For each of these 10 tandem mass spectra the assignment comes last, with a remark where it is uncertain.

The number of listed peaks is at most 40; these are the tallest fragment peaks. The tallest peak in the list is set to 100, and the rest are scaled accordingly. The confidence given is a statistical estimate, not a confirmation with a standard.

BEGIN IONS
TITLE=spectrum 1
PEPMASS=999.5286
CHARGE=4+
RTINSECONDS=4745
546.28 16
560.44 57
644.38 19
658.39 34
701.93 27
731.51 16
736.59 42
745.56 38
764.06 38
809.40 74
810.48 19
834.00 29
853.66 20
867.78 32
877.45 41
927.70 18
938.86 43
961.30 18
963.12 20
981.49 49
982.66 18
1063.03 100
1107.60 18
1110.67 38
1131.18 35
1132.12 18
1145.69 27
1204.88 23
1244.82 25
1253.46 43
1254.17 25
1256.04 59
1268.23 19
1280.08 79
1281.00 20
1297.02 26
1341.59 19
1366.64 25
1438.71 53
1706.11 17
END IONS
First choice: [TMT6plex]-DTTQSK[TMT6plex]PVSSPFPTK[TMT6plex]PLEGQAEGDSGEC[Carbamidomethyl]K[TMT6plex] as its M+1 isotope [very strong]
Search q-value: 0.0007
Species: Homo sapiens
Order not shown by the fragments: D1-Q4, S5-K6, P7-S9, P13-K15, P16-L17, G19-Q20, G23-D24, S25-K29
Annotated peaks:
  560.44 b6²⁺
  658.39 b8²⁺ or b4-NH3
  701.93 b9²⁺
  745.56 b10²⁺
  764.06 b15³⁺
  809.40 y5
  810.48 y5 M+1
  834.00 b17³⁺
  853.66 y14²⁺
  867.78 b12²⁺
  938.86 b20³⁺
  981.49 y7
  982.66 y7 M+1
  1063.03 b24³⁺
  1107.60 y25³⁺
  1110.67 y8
  1131.18 y17²⁺
  1204.88 y18²⁺
  1253.46 y19²⁺
  1297.02 y20²⁺
  1366.64 y11
  1438.71 y23²⁺
  1706.11 a12 or y14

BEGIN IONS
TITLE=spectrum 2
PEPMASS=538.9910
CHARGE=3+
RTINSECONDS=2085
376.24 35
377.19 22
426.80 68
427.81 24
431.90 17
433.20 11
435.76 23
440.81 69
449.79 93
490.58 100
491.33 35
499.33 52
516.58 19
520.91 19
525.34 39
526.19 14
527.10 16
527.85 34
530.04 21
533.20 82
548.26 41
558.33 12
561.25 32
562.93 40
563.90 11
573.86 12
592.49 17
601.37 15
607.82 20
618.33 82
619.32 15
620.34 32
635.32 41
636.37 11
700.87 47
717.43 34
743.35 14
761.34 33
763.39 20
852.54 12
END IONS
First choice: K[TMT6plex]GPGLAVQSGDK[TMT6plex] [moderate]; alternatively [TMT6plex]-KGPGLAVQSGDK[TMT6plex] [very weak]
Same sequence; the site is what is uncertain.
Species: Homo sapiens
Annotated peaks (first sequence):
  376.24 y1
  426.80 b7²⁺
  431.90 y6²⁺
  491.33 y2
  533.20 parent-H2O³⁺
  548.26 y3
  562.93 b10²⁺
  620.34 b11²⁺
  635.32 y4
  636.37 y4 M+1
  763.39 y5
  852.54 b7

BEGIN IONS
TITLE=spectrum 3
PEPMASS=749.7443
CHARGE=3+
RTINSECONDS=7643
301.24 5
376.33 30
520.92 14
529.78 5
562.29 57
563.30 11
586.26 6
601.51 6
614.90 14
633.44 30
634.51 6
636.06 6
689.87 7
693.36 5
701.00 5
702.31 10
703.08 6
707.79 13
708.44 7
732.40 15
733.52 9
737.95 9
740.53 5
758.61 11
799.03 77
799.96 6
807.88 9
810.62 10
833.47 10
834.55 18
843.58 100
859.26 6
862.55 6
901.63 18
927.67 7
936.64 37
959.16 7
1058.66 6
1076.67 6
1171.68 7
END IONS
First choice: [TMT6plex]-APATDGSGTALGWTVAWK[TMT6plex] [strong]
Error: +0.4 ppm
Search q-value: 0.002
Species: Streptomyces avidinii
Order not shown by the fragments: P2-L11
Annotated peaks:
  301.24 b1
  376.33 y1
  520.92 b10-H2O²⁺
  562.29 y2
  563.30 y2 M+1
  614.90 b12²⁺
  633.44 y3
  634.51 y3 M+1
  701.00 y11-H2O²⁺
  707.79 b13²⁺
  732.40 y4
  733.52 y4 M+1
  758.61 b14²⁺
  799.03 b15-H2O²⁺
  807.88 b15²⁺
  833.47 y5
  834.55 b16-H2O²⁺
  843.58 b16²⁺
  927.67 b17-H2O²⁺
  936.64 b17²⁺
  1076.67 y7

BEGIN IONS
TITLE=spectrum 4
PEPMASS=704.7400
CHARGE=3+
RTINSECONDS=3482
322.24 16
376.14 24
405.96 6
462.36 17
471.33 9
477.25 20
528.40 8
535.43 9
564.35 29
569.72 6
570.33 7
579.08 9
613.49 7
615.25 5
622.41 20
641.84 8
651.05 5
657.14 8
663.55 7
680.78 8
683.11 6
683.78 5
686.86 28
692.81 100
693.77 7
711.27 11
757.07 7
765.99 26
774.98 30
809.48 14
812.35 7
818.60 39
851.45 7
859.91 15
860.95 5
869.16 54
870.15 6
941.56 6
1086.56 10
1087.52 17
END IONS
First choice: K[TMT6plex]AAQVTIQSSGTFSTK[TMT6plex] [moderate]; alternatively [TMT6plex]-KAAQVTIQSSGTFSTK[TMT6plex] [very weak]
Same sequence; the site is what is uncertain.
Species: Bos taurus
Annotated peaks (first sequence):
  376.14 y1
  471.33 b7²⁺
  477.25 y2
  535.43 b8²⁺
  564.35 y3
  569.72 b9-H2O²⁺
  579.08 b9²⁺
  622.41 b10²⁺
  641.84 b11-H2O²⁺
  651.05 b11²⁺
  711.27 y4
  765.99 b13-H2O²⁺
  774.98 b13²⁺
  809.48 b14-H2O²⁺
  812.35 y5
  818.60 b14²⁺
  851.45 y6-H2O
  859.91 b15-H2O²⁺
  869.16 b15²⁺
  941.56 b7

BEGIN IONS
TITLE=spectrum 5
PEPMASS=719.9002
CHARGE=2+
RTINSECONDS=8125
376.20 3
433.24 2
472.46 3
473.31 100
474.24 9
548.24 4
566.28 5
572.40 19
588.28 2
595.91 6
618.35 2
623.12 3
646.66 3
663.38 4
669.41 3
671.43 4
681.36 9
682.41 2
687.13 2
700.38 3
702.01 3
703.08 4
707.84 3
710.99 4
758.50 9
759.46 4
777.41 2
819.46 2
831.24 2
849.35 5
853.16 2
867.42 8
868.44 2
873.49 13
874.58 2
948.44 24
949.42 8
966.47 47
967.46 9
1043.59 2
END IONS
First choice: FTFGLDWVPK[TMT6plex] [very strong]
Error: -0.1 ppm
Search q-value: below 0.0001
Order not shown by the fragments: F1-T2, G4-L5
Annotated peaks:
  376.20 y1
  473.31 y2
  474.24 y2 M+1
  548.24 b5-H2O
  566.28 b5
  572.40 y3
  595.91 y8²⁺
  663.38 b6-H2O
  681.36 b6
  682.41 b6 M+1
  710.99 parent-H2O²⁺
  758.50 y4
  759.46 y4 M+1
  849.35 b7-H2O
  867.42 b7
  868.44 b7 M+1
  873.49 y5
  874.58 y5 M+1
  948.44 b8-H2O
  949.42 b8-H2O M+1
  966.47 b8
  967.46 b8 M+1
  1043.59 y7

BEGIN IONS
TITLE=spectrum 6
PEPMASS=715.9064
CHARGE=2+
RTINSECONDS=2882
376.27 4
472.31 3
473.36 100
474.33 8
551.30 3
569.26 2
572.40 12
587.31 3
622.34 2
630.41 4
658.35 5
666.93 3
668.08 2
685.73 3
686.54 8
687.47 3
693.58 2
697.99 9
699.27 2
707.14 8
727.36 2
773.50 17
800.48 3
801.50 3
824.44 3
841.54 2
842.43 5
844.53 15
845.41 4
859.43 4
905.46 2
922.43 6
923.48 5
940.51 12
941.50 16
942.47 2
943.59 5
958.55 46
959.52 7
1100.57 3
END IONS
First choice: LGSTEVASNVPK[TMT6plex] [very strong]
Error: +0.2 ppm
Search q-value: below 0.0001
Species: Homo sapiens
Order not shown by the fragments: L1-E5
Annotated peaks:
  376.27 y1
  472.31 y7²⁺
  473.36 y2
  474.33 y2 M+1
  569.26 b6-H2O
  572.40 y3
  587.31 b6
  630.41 a7
  658.35 b7
  686.54 y4
  687.47 y4 M+1
  707.14 parent-H2O²⁺
  727.36 b8-H2O
  773.50 y5
  841.54 b9-H2O
  842.43 b9-NH3
  844.53 y6
  845.41 y6 M+1
  859.43 b9
  940.51 b10-H2O
  941.50 b10-NH3
  942.47 b10-NH3 M+1
  943.59 y7
  958.55 b10
  959.52 b10 M+1

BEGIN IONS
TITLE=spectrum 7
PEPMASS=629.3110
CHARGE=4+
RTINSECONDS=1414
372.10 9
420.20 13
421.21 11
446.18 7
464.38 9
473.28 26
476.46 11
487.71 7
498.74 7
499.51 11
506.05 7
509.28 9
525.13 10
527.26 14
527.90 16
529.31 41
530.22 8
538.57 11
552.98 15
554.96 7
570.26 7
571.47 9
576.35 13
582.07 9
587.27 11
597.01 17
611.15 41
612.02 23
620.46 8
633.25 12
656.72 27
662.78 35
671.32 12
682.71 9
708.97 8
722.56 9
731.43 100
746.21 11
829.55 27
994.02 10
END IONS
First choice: HTSC[Carbamidomethyl]SSAGNDSK[TMT6plex]PVQEAPSVAR [weak]
Annotated peaks:
  509.28 b10²⁺
  527.26 y10²⁺
  529.31 y5
  530.22 y5 M+1
  538.57 y13³⁺
  552.98 b11²⁺
  662.78 b17³⁺
  722.56 b12-H2O²⁺
  731.43 b12²⁺ or b7
  829.55 b14²⁺

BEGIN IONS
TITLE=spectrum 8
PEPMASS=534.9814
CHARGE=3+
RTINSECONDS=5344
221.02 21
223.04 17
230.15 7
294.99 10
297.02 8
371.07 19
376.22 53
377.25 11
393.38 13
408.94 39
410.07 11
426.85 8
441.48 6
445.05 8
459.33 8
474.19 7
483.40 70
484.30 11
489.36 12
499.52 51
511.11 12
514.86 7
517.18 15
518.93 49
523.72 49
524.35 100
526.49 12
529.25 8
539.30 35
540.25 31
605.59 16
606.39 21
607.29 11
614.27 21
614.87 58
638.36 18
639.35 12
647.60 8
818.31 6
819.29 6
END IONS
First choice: K[TMT6plex]TFPDFVYK[TMT6plex] [moderate]; alternatively [TMT6plex]-KTFPDFVYK[TMT6plex] [very weak]
Same sequence; the site is what is uncertain.
Species: Homo sapiens
Annotated peaks (first sequence):
  230.15 b2²⁺
  376.22 y1
  377.25 y1 M+1
  393.38 y4²⁺
  459.33 b2
  474.19 b6-H2O²⁺
  483.40 b6²⁺
  499.52 y6²⁺
  523.72 b7-H2O²⁺
  529.25 parent-H2O³⁺
  539.30 y2
  606.39 b3
  607.29 b3 M+1
  614.27 b8²⁺ or y8-H2O²⁺
  638.36 y3
  818.31 b5

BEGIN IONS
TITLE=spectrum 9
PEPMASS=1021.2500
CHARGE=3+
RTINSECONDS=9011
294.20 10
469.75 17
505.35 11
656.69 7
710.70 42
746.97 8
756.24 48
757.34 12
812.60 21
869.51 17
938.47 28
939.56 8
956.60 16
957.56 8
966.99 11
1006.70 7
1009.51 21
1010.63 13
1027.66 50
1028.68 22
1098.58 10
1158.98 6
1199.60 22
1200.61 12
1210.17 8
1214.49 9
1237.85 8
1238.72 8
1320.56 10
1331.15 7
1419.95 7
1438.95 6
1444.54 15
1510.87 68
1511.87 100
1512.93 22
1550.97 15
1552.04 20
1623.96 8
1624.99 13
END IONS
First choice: [TMT6plex]-VQELGLSAPLTVLPTITC[Carbamidomethyl]GHTIEILR as its M+1 isotope [very strong]
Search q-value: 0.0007
Species: Homo sapiens
Order not shown by the fragments: V1-L6, P9-L10, T11-V12, P14-T15, G19-H20, T21-E23, I24-R26
Annotated peaks:
  469.75 y8²⁺
  656.69 y11²⁺
  746.97 y13-H2O²⁺
  756.24 y13²⁺
  812.60 y14²⁺
  869.51 b6
  938.47 y8
  956.60 b7
  957.56 b7 M+1
  1009.51 b8-H2O
  1010.63 b8-H2O M+1
  1027.66 b8
  1028.68 b8 M+1
  1098.58 y9
  1158.98 b20²⁺
  1199.60 y10
  1200.61 y10 M+1
  1237.85 b10
  1331.15 b23²⁺
  1419.95 b12-H2O
  1510.87 y13
  1550.97 b13
  1623.96 y14

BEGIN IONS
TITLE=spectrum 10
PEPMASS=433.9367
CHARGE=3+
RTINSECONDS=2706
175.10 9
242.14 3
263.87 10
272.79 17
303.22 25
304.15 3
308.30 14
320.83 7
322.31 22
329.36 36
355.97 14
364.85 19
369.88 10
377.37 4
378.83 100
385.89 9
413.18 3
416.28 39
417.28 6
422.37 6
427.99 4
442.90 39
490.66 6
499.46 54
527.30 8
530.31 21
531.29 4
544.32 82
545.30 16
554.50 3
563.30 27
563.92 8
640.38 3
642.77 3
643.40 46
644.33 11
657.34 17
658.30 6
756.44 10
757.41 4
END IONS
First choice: K[TMT6plex]GDIIQLQR [strong]; alternatively [TMT6plex]-KGDIIQLQR [very weak]
Same sequence; the site is what is uncertain.
Error: +0.7 ppm
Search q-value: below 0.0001
Species: Homo sapiens
Order not shown by the fragments: K1-D3
Annotated peaks (first sequence):
  175.10 y1
  272.79 y4²⁺
  303.22 y2
  322.31 b4²⁺
  329.36 y5²⁺
  369.88 b5-H2O²⁺
  378.83 b5²⁺
  385.89 y6²⁺
  416.28 y3
  417.28 y3 M+1
  427.99 parent-H2O³⁺
  442.90 b6²⁺
  499.46 b7²⁺
  527.30 y4-NH3
  530.31 b3
  531.29 b3 M+1
  544.32 y4
  545.30 y4 M+1
  554.50 b8-H2O²⁺
  563.30 b8²⁺
  640.38 y5-NH3
  643.40 b4
  644.33 b4 M+1
  657.34 y5
  658.30 y5 M+1
  756.44 b5
  757.41 b5 M+1

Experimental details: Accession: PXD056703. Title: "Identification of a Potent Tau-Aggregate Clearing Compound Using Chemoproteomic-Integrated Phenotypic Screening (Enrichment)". Sample species: Homo sapiens. Chemoproteomic target identification for a tau-aggregate clearing compound: SH-SY5Y cells were treated with photoaffinity/alkyne probe compounds with or without excess competitor compound, and probe-labelled proteins were enriched and quantified by TMT multiplexing. The study aims to find the protein targets (e.g. ER thioredoxin-domain proteins) that mediate tau aggregate clearance. Recorded for this sample: strain: SH-SY5Y; material: cell lysate; extract: streptavidin enrichment of probe-labelled proteins. The digestion used trypsin. Tandem mass spectra were obtained on Orbitrap Fusion Lumos by means of CID fragmentation. Fragment tolerance: 0.5 m/z.